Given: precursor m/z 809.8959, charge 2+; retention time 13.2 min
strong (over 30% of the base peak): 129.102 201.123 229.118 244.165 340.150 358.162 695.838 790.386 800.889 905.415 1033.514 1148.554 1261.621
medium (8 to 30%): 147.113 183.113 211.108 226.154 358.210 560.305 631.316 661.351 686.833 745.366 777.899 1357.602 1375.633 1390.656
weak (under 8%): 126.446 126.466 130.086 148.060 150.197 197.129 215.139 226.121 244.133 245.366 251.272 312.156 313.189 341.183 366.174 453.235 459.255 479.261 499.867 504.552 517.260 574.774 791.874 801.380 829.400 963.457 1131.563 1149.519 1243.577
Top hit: EVEIDKDETTTNPK (prob. 0.99)
Modifications: none
Error: +2.4 ppm
Bond coverage: 13 of 13
Protein match: Involucrin repeat protein (SMACR_04816, A0A8S8ZXQ8)
Precursor neutral mass: 1617.777 Da
Order not fixed by the main ion series: none
Fragment annotation: {"y_1-H2O": 129.10, "y_1-NH3": 130.09, "y_1": 147.11, "a_2": 201.12, "b_2-H2O": 211.11, "y_2-H2O": 226.15, "b_2": 229.12, "y_2": 244.17, "b_3-H2O": 340.15, "y_3-NH3": 341.18, "b_3": 358.16, "y_3": 358.21, "b_4-H2O": 453.24, "y_4": 459.26, "y_9²⁺": 517.26, "y_5": 560.31, "y_10²⁺": 574.77, "y_11²⁺": 631.32, "y_6": 661.35, "y_12-H2O²⁺": 686.83, "y_12²⁺": 695.84, "y_13²⁺": 745.37, "y_7": 790.39, "prec-H2O²⁺": 800.89, "prec-NH3²⁺": 801.38, "b_7": 829.40, "y_8": 905.42, "y_9": 1033.51, "y_10": 1148.55, "b_11-H2O": 1243.58, "y_11": 1261.62, "b_12-H2O": 1357.60, "b_12": 1375.63, "y_12": 1390.66}

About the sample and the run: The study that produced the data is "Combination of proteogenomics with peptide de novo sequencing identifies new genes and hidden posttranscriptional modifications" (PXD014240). Source organism: Sordaria macrospora. Sample conditions: strain: R19027 (wild type); genotype: wild type; genome: PRJNA391581; material: mycelium; time: 7 days; medium: BMM liquid medium; method: trypsin digestion, pH 8. Proteins were digested with trypsin.